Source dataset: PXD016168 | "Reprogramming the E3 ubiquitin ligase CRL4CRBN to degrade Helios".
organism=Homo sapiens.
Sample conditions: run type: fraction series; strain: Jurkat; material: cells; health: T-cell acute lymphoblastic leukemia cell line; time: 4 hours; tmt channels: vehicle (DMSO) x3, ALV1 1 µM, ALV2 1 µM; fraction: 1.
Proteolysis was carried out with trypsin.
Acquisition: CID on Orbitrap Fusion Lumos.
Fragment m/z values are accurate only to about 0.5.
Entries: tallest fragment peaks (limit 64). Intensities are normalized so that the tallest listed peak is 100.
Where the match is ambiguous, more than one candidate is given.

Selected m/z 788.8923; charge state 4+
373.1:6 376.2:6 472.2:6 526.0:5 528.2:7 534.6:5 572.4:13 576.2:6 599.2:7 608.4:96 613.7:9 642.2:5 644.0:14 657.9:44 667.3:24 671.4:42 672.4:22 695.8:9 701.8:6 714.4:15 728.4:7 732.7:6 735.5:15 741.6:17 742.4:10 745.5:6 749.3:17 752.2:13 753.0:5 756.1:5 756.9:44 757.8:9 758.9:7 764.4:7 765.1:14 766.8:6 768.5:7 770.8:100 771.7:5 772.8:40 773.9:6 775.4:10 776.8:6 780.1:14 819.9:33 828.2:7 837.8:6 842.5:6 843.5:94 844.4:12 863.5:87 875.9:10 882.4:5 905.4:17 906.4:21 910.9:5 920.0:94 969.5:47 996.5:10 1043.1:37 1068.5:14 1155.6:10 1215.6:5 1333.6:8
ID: [TMT6plex]-VSGVVGDPQM[Oxidation]VLSAPHPGLSEAHNPAGHM[Oxidation] 98%
Error: +0.6 ppm | Cleavages seen: 13 of 28 | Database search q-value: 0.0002 | Source protein: Transcription factor E2-alpha (TCF3, P15923) | Organism: Homo sapiens | Observed mass: 3151.540 Da | Residues the ladder does not order: V1-V4, P8-Q9, A14-H16, P17-H23, P25-H28
Identified fragments:
528.2	y5
572.4	b4
576.2	y17^3
613.7	y18^3
642.2	y6
657.9	b11^2
667.3	y13^2
671.4	b5
672.4	b5 13C
695.8	y20^3
714.4	b12^2
728.4	b6
770.8	y22^3
775.4	y15-H2O^2
819.9	y16^2
828.2	y24^3
843.5	b7
844.4	b7 13C
863.5	y17^2
875.9	b24^3
920.0	y18^2
969.5	y19^2
996.5	b28^3
1043.1	y20^2
1068.5	b9
1155.6	y22^2
1215.6	b10
1333.6	y13